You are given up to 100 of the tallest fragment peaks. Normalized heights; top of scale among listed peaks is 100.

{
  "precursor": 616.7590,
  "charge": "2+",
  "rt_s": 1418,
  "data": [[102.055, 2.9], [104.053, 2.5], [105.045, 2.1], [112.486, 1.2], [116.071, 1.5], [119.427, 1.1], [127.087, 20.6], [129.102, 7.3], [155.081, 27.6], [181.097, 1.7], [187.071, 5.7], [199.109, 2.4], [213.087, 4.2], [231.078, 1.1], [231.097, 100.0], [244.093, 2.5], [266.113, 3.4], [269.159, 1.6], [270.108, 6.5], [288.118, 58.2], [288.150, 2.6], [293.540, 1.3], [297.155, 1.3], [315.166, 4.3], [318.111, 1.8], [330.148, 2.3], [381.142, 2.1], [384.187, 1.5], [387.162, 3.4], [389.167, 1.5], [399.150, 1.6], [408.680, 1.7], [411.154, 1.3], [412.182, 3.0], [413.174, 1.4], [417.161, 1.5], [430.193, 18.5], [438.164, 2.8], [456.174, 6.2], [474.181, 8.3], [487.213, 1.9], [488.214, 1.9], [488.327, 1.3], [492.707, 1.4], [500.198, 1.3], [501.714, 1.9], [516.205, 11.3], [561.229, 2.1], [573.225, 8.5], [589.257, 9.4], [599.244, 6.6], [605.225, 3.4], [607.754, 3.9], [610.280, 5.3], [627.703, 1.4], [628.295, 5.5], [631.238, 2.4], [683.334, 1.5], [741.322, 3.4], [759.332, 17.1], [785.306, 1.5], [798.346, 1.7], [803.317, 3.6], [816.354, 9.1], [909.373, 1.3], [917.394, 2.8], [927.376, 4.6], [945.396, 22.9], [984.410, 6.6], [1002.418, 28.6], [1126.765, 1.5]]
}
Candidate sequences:
1. KADDPTMGEGPD [0.99]
PTMs: none | Precursor mass error: +0.6 ppm | Matched intensity: 81% | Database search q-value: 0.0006 | Source protein: Syntaxin-binding protein 1 (STXBP1, P61764) | Residues: 213-224 | Neutral mass: 1231.503 Da | Peptide ends: one end was not made by the enzyme | Order not shown by the fragments: K1-D3, P5-T6, P11-D12
Fragment assignments: 231.097 (y2 +PD) | 288.118 (y3 +G) | 417.161 (y4 +E) | 474.181 (y5 +G) | 605.225 (y6 +M) | 803.317 (y8 +PT) | 315.166 (b3 +KAD) | 430.193 (b4 +D) | 628.295 (b6 +PT) | 759.332 (b7 +M) | 816.354 (b8 +G) | 408.680 (b8++) | 945.396 (b9 +E) | 1002.418 (b10 +G) | 501.714 (b10++) | 213.087 (y2-H2O) | 270.108 (y3-H2O) | 399.150 (y4-H2O) | 456.174 (y5-H2O) | 785.306 (y8-H2O) | 297.155 (b3-H2O) | 412.182 (b4-H2O) | 610.280 (b6-H2O) | 741.322 (b7-H2O) | 798.346 (b8-H2O) | 984.410 (b10-H2O) | 492.707 (b10-H2O++) | 607.754 (p-H2O++) | 127.087 (internal GP-CO) | 155.081 (internal GP) | 181.097 (internal PT-H2O) | 187.071 (internal AD) | 199.109 (internal PT) | 244.093 (internal GEG) | 318.111 (internal MGE) | 330.148 (internal PTM) | 102.055 (immonium E) | 104.053 (immonium M)

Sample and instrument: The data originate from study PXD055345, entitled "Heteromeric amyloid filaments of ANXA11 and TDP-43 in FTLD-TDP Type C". Organism: Homo sapiens. Proteolytic enzyme: chymotrypsin. Fragment spectra were generated by HCD and measured on Q Exactive Plus.